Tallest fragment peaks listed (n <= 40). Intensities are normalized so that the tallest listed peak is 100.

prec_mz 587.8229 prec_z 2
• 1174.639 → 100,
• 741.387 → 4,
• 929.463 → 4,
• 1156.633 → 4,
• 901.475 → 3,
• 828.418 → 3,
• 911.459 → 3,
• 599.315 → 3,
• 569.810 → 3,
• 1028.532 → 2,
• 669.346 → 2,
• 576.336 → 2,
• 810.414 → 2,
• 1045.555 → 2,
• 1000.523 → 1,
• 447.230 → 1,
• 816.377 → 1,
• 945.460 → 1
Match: IVRDDAASTVK
P(correct): 0.99
Alternatives: none close
Calculated mass: 1173.6354 Da; Share of listed intensity explained: 90%; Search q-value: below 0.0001; From protein: Putative sigma E regulatory protein, MucB/RseB (Amuc_1499, B2UL48); Position in protein: 141-151; Organism: Akkermansia muciniphila
What each peak is: y6 at 576.34 | b5 at 599.32 | b7 at 741.39 | b8-H2O at 810.41 | b8 at 828.42 | a9 at 901.48 | b9-H2O at 911.46 | b9 at 929.46 | y9-NH3 at 945.46 | b10 at 1028.53 | prec at 1174.64

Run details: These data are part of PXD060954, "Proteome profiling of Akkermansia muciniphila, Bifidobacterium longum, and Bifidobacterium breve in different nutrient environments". Species: Akkermansia muciniphila ATCC BAA-835. Sample details: strain: ATCC BAA-835; treatment: monoculture; medium: BHI base medium; material: cell pellet; time: 24 h. Proteolytic enzyme: trypsin. The measurements were made on timsTOF Pro.